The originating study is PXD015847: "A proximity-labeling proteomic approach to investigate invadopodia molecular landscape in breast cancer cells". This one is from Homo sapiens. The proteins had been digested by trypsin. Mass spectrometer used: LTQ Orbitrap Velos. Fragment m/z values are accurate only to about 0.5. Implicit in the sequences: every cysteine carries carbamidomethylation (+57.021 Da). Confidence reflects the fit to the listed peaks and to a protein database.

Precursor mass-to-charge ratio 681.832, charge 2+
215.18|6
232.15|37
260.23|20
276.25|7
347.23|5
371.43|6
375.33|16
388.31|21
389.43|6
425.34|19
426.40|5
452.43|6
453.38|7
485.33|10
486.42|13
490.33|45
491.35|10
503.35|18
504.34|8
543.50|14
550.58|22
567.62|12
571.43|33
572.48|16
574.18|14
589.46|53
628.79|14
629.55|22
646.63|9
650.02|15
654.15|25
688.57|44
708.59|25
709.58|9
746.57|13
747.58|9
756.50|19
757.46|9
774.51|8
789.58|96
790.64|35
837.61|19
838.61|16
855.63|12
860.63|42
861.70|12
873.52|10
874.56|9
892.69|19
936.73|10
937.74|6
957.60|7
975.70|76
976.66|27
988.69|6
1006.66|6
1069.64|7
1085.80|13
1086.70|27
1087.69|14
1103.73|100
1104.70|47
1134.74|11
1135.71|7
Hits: {"CVQDATVVDVEK": "confident"}
Modifications: only the fixed ones; Elemental formula: C56H95N15O22S; Calculated mass: 1361.6497 Da; Explained intensity: 67%; Protein: SH3 and PX domain-containing protein 2A (SH3PXD2A, Q5TCZ1); Residues: 5-16; Measured neutral mass: 1361.649 Da; Specificity: one end was not made by the enzyme; Order taken from the database: C1-V2, E11-K12
Explained peaks:
- y10, 1103.73
- y7, 789.58
- y9, 975.70
- y5, 589.46
- y10 isotope, 1104.70
- y4, 490.33
- y6, 688.57
- y8, 860.63
- a2, 232.15
- y7 isotope, 790.64
- y5-H2O, 571.43
- y9 isotope, 976.66
- y10-NH3, 1086.70
- b3, 388.31
- b2, 260.23
- b7-H2O, 756.50
- b4, 503.35
- y3, 375.33
- b8-H2O, 855.63
- y8 isotope, 861.70
- b8, 873.52
- b4-H2O, 485.33
- y4 isotope, 491.35
- b7, 774.51
- y2, 276.25
- y9-H2O, 957.60
- b10-H2O, 1069.64
- b9, 988.69
- b3-NH3, 371.43
- b3 isotope, 389.43